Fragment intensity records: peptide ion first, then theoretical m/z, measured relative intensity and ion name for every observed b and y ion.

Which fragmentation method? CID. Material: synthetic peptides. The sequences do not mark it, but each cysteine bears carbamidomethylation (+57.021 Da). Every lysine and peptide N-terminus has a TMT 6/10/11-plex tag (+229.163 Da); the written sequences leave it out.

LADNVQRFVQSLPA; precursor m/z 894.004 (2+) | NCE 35
343.2543 <20>[b1] 414.2914 <20>[b2]
513.7983 <10>[b7++] 529.3184 <120>[b3]
587.3325 <20>[b8++] 614.3508 <90>[y6]
629.8488 <10>[y11++] 636.8668 <40>[b9++]
643.3613 <20>[b4] 687.3622 <40>[y12++]
700.8960 <210>[b10++] 722.8808 <20>[y13++]
742.4297 <40>[b5] 744.4120 <660>[b11++]
761.4192 <40>[y7] 800.9540 <1000>[b12++]
849.4805 <630>[b13++] 870.4882 <50>[b6]
917.5203 <10>[y8] 1026.5894 <10>[b7]
1045.5789 <20>[y9] 1173.6577 <20>[b8]
1258.6902 <70>[y11] 1272.7262 <30>[b9]
1373.7172 <20>[y12] 1400.7848 <20>[b10]
1444.7543 <30>[y13] 1487.8168 <20>[b11]
1600.9009 <60>[b12]

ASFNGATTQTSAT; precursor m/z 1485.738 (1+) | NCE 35
507.2409 <40>[y5] 535.3077 <120>[b3]
649.3507 <430>[b4] 706.3721 <250>[b5]
777.4092 <620>[b6] 878.4570 <480>[b7]
951.4378 <80>[y10] 979.5046 <360>[b8]
1098.5062 <20>[y11] 1107.5632 <1000>[b9]
1185.5382 <20>[y12] 1208.6108 <630>[b10]
1295.6429 <630>[b11] 1366.6801 <930>[b12]

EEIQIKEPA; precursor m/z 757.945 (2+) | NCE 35
359.2128 <40>[b1] 488.2554 <80>[b2]
578.8424 <10>[y8++] 600.3737 <280>[b6++]
601.3395 <70>[b3] 664.8950 <1000>[b7++]
673.4082 <80>[y4] 713.4213 <210>[b8++]
729.3980 <120>[b4] 786.4922 <40>[y5]
842.4821 <60>[b5] 914.5508 <50>[y6]
1027.6349 <50>[y7] 1156.6775 <40>[y8]
1328.7826 <20>[b7]

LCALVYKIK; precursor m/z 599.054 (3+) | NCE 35
188.6415 <40>[y1++] 343.2543 <350>[b1]
376.2757 <570>[y1] 423.8125 <290>[y3++]
489.3598 <530>[y2] 503.2849 <260>[b2]
505.3441 <950>[y4++] 554.8784 <490>[y5++]
574.3220 <300>[b3] 611.4204 <210>[y6++]
646.9390 <470>[y7++] 653.9015 <1000>[b7++]
687.4061 <500>[b4] 710.4435 <510>[b8++]
726.9543 <950>[y8++] 786.4745 <400>[b5]
846.6177 <140>[y3] 949.5378 <120>[b6]
1009.6810 <240>[y4] 1108.7494 <80>[y5]
1221.8335 <40>[y6] 1292.8706 <20>[y7]

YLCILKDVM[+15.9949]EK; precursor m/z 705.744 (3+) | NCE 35
625.3907 <286>[b6++] 682.9042 <1000>[b7++]
732.4385 <286>[b8++] 751.4221 <143>[y4]